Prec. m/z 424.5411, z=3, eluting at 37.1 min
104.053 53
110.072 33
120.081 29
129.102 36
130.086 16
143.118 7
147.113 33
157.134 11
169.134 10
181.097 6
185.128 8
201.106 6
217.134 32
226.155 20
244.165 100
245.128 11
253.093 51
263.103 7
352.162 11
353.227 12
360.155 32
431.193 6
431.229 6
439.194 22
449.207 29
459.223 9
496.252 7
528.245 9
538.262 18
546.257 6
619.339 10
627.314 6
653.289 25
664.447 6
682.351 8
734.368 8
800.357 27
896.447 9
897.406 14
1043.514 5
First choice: MPFDVSVHDPK
Assignment confidence: 0.99
Monoisotopic mass: 1270.6016 Da; Error: -0.1 ppm; Share of listed intensity explained: 58%; Source protein: GREB1-like protein (GREB1L, Q9C091); Species: Homo sapiens; Measured neutral mass: 1270.601 Da; Order not fixed by the main ion series: M1-P2, D4-V5, S6-V7, H8-D9
Marked peaks:
104.053 53 imm(M)
110.072 33 imm(H)
120.081 29 imm(F)
129.102 36 y1-H2O
130.086 16 y1-NH3
143.118 7 ?
147.113 33 y1
157.134 11 ?
169.134 10 ?
181.097 6 ?
185.128 8 ?
201.106 6 a2
217.134 32 ?
226.155 20 y2-H2O
244.165 100 y2
245.128 11 ?
253.093 51 ?
263.103 7 ?
352.162 11 int(VHD)
353.227 12 ?
360.155 32 int(PFD)
431.193 6 ?
431.229 6 ?
439.194 22 int(SVHD)
449.207 29 ?
459.223 9 int(PFDV)
496.252 7 y4
528.245 9 ?
538.262 18 ?
546.257 6 int(PFDVS)
619.339 10 ?
627.314 6 ?
653.289 25 ?
664.447 6 ?
682.351 8 y6
734.368 8 ?
800.357 27 ?
896.447 9 y8
897.406 14 ?
1043.514 5 y9

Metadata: The analysed material came from Homo sapiens. The sample: strain: HEK293; material: cells; extract: total proteome; method: SILAC labelling; fraction: 10. Proteolysis was carried out with trypsin. Ion dissociation was performed by HCD.